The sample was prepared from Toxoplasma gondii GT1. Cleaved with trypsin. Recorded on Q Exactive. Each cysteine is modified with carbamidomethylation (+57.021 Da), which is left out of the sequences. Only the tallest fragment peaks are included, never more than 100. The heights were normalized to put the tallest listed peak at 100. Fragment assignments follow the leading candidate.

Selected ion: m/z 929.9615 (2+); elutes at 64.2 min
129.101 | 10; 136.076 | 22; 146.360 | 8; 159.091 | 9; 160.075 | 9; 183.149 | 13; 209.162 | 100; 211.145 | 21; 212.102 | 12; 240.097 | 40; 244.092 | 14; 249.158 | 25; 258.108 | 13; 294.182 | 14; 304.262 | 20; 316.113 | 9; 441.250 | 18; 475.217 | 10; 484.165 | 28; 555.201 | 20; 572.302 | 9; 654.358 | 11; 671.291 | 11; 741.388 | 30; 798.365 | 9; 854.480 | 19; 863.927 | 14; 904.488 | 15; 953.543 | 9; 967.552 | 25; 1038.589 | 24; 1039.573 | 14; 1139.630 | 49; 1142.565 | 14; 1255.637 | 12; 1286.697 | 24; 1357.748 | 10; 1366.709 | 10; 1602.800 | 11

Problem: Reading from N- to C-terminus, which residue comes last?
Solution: K (lysine).

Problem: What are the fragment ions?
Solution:
| m/z | ion |
|---|---|
| 129.10 | y1-H2O |
| 240.10 | b2-H2O |
| 258.11 | b2 |
| 294.18 | y2 |
| 316.11 | int(EDA) |
| 441.25 | y3 |
| 484.17 | b4-H2O |
| 555.20 | b5-H2O |
| 654.36 | y5 |
| 741.39 | y6 |
| 854.48 | y7 |
| 967.55 | y8 |
| 1038.59 | y9 |
| 1139.63 | y10 |
| 1286.70 | y11 |
| 1357.75 | y12 |

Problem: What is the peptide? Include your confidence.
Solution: EQEDAFTALLSNVFFK
How sure: near certain, 99%

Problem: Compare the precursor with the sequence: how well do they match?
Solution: Calculation gives m/z 929.9647, hence an error of -3.5 ppm.

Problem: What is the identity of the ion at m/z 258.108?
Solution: m/z 258.108 is b2: the first 2 residues (EQ), charge 1+.

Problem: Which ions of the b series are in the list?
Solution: b2.